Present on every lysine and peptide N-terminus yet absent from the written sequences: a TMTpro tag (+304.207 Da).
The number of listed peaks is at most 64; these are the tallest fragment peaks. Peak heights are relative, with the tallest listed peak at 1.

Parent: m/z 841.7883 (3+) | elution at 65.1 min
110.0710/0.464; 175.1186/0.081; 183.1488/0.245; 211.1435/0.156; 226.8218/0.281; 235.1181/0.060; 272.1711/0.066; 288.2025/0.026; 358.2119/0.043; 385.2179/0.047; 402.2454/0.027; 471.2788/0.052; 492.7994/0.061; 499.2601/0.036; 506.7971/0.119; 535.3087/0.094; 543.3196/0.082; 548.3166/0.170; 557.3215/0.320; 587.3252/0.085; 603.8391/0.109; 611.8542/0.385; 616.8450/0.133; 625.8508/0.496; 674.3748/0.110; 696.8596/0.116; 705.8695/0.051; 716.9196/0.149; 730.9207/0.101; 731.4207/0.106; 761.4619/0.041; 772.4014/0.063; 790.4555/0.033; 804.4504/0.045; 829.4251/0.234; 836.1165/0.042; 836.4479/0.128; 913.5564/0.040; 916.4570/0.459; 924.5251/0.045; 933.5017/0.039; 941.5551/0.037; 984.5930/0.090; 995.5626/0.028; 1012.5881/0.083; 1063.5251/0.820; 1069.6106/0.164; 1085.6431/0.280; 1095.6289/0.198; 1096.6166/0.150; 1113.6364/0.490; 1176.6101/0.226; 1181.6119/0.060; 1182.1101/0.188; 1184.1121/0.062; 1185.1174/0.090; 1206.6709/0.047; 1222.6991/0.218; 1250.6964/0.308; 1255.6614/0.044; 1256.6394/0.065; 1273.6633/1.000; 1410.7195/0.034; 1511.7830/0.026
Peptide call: RVFAYATHPIFSGNAANNLR (high, 99%)
Modified residues: only the fixed ones
Formula: C108[13C]7H176N32[15N]2O30
Theoretical neutral mass: 2522.3467 Da
Mass error: -1.4 ppm
Explained intensity: 80%
Bonds covered: 14 of 19
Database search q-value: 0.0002
Precursor neutral mass: 2522.343 Da
Peak assignments: 110.0710 -> imm(H), 175.1186 -> y1, 183.1488 -> int. PI-CO, 211.1435 -> int. PI, 235.1181 -> int. HP, 288.2025 -> y2, 358.2119 -> int. PIF, 385.2179 -> y3-NH3, 402.2454 -> y3, 471.2788 -> b5(2+), 499.2601 -> y4-NH3, 506.7971 -> b6(2+), 548.3166 -> b7-H2O(2+), 557.3215 -> b7(2+), 587.3252 -> y5, 616.8450 -> b8-H2O(2+), 625.8508 -> b8(2+), 674.3748 -> b9(2+), 696.8596 -> y13-H2O(2+), 705.8695 -> y13(2+), 730.9207 -> b10(2+), 731.4207 -> b10(2+) 13C, 761.4619 -> b4-NH3, 772.4014 -> y7, 804.4504 -> b11(2+), 829.4251 -> y8, 836.1165 -> precursor-NH3(3+), 913.5564 -> a5, 916.4570 -> y9, 924.5251 -> b5-NH3, 933.5017 -> b14(2+), 941.5551 -> b5, 984.5930 -> a6, 995.5626 -> b6-NH3, 1012.5881 -> b6, 1063.5251 -> y10, 1085.6431 -> a7, 1095.6289 -> b7-H2O, 1096.6166 -> b7-NH3, 1113.6364 -> b7, 1176.6101 -> y11, 1222.6991 -> a8, 1250.6964 -> b8, 1255.6614 -> y12-H2O, 1256.6394 -> y12-NH3, 1273.6633 -> y12, 1410.7195 -> y13

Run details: Protein cleavage by trypsin. MS used: Orbitrap Fusion Lumos.